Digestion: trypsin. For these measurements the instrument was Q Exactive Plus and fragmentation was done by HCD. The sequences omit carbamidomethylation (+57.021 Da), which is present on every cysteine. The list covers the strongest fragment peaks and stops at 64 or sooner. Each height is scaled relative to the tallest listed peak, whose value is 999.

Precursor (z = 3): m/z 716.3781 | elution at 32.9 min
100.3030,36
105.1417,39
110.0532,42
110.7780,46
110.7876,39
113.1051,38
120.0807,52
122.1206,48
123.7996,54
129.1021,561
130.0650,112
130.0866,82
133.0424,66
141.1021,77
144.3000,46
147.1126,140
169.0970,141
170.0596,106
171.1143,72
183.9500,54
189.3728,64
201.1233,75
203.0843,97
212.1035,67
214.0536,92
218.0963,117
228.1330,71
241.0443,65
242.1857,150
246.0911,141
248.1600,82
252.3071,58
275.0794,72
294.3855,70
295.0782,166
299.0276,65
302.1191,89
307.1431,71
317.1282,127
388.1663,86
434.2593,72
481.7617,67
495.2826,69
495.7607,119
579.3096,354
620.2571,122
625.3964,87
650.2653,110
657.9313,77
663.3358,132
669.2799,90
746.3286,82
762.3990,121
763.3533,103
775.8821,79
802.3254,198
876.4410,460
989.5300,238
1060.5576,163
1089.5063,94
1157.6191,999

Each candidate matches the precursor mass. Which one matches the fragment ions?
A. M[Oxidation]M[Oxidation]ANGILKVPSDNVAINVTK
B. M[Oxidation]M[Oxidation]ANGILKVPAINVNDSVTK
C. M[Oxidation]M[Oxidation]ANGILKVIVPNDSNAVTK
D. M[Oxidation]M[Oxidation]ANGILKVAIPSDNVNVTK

B

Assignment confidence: very strong
Peaks accounted for: {"147.1126": "y1", "248.1600": "y2", "434.2593": "y4", "663.3358": "y6", "762.3990": "y7", "876.4410": "y8", "989.5300": "y9", "1060.5576": "y10", "1157.6191": "y11", "579.3096": "y11^2", "295.0782": "b2", "650.2653": "b6", "763.3533": "b7", "495.7607": "b9^2", "129.1021": "y1-H2O", "130.0866": "y1-NH3", "302.1191": "b3-CH4SO", "746.3286": "b7-NH3", "141.1021": "internal PA-CO", "169.0970": "internal PA", "171.1143": "internal GI", "201.1233": "internal VT", "228.1330": "internal IN", "242.1857": "internal LK"}